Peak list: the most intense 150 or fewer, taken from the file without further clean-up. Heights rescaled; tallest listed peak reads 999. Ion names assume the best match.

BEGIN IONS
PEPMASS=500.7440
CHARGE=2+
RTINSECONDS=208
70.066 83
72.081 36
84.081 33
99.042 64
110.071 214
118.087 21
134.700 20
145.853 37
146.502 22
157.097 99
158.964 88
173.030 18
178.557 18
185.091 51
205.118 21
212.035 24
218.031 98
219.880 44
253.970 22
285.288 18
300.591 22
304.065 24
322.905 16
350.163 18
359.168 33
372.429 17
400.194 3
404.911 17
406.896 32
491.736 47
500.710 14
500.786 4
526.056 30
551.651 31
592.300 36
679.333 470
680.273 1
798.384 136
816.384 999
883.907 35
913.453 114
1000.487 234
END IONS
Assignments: 70.07 [imm(P)], 72.08 [imm(V)], 110.07 [imm(H)], 118.09 [y1], 157.10 [a2], 185.09 [b2], 205.12 [y2], 491.74 [precursor-H2O++], 592.30 [y6], 679.33 [y7], 798.38 [y8-H2O], 816.38 [y8], 913.45 [y9]
ID: SPHSRSGSSV
ID confidence: 99%
Also possible: none close
Modified residues: none | Error: +0.1 ppm | Explained intensity: 69% | Backbone bonds with an ion: 6 of 9 | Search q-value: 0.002 | Source protein: Periphilin-1 (PPHLN1, Q8NEY8) | Order not shown by the fragments: R5-S8

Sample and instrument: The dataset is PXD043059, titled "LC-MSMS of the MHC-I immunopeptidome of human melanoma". The sample was taken from Homo sapiens. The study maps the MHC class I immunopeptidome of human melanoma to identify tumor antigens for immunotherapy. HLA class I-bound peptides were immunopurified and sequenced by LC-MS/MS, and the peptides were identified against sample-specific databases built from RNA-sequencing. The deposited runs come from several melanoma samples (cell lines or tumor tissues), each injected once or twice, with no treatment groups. Recorded for this sample: extract: MHC class I immunoprecipitated peptides. Sample preparation did not include digestion with a protease. Analysis was carried out on orbitrap.